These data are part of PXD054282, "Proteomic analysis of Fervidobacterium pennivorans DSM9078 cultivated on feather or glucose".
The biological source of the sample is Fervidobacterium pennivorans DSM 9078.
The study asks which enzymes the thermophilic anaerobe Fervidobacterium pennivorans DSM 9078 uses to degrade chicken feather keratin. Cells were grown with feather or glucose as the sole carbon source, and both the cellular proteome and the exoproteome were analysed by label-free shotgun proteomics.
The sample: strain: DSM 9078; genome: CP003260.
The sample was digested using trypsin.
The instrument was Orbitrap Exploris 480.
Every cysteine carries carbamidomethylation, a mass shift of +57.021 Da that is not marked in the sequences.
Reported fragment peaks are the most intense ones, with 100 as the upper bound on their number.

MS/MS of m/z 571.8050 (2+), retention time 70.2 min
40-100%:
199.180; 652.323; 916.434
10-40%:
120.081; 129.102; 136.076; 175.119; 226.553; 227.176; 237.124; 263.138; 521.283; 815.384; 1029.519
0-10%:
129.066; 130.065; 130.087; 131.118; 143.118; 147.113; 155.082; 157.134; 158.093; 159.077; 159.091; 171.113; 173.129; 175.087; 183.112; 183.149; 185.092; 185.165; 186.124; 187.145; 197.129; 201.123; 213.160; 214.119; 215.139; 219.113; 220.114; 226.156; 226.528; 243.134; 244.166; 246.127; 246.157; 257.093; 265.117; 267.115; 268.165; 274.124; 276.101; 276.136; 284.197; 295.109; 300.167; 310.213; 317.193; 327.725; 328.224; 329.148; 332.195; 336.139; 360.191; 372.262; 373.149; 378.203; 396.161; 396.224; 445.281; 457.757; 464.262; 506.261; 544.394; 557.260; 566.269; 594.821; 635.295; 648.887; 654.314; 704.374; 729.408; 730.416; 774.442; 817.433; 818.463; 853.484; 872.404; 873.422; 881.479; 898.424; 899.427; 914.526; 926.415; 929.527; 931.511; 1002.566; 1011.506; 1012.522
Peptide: ILTYMGFAAR, 0.99
Mods: none
Formula: C53H83N13O13S
Theoretical neutral mass: 1141.5954 Da
Precursor error: +0.0 ppm
Share of listed intensity explained: 67%
Protein: Ribosomal protein HS6-type (S12/L30/L7a) (Ferpe_0899, H9UBW8)
Neutral mass: 1141.595 Da
Order not fixed by the main ion series: none
Matched peaks:
ion	m/z
imm(F)	120.08
imm(Y)	136.08
y1-NH3	158.09
y1	175.12
int(LT-CO)	187.15
int(LT-H2O)	197.13
a2	199.18
int(LT)	215.14
int(FA)	219.11
b2	227.18
int(TY-CO)	237.12
y2	246.16
int(TY)	265.12
int(YM-CO)	267.12
int(GFA)	276.14
int(YM)	295.11
y3-NH3	300.17
b3-H2O	310.21
y3	317.19
b3	328.22
int(MGF)	336.14
int(LTY-H2O)	360.19
int(LTY)	378.20
int(TYM)	396.16
y4	464.26
y9-H2O²⁺	506.26
y5	521.28
y6-NH3	635.30
y6	652.32
y7	815.38
y8-H2O	898.42
y8	916.43
y9-H2O	1011.51
y9	1029.52